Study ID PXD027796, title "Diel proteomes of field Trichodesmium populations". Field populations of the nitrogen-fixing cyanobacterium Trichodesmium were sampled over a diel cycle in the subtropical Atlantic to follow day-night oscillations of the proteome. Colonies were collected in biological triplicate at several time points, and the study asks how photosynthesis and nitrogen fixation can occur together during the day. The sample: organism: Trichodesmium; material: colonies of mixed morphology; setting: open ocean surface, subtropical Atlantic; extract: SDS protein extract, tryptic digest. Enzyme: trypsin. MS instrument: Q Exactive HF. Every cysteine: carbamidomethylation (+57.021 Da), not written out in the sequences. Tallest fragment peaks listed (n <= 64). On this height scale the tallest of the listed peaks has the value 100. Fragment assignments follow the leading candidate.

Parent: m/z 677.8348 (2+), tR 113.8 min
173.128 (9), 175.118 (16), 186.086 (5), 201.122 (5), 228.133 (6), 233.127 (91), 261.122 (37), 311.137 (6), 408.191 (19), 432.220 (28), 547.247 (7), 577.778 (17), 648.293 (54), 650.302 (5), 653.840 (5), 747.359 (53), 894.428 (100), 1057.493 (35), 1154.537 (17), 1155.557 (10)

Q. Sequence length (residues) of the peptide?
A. The peptide has 11 residues.

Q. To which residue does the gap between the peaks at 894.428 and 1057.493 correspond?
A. Measured gap 163.065 versus residue mass 163.063: a match to tyrosine (Y).

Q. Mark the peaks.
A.
175.118,y1
432.220,y3
547.247,y4
648.293,y5
747.359,y6
894.428,y7
1057.493,y8
1154.537,y9
577.778,y9 2+
201.122,b2
173.128,a2
233.127,internal PY-CO
261.122,internal PY
311.137,internal YF
408.191,internal PYF

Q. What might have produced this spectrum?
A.
1. LSPYFVTDQER (0.99)

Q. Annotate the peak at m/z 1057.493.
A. Peak at m/z 1057.493, assigned y8: the last 8 residues (YFVTDQER), charge 1+.

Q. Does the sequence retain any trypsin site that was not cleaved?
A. There are none.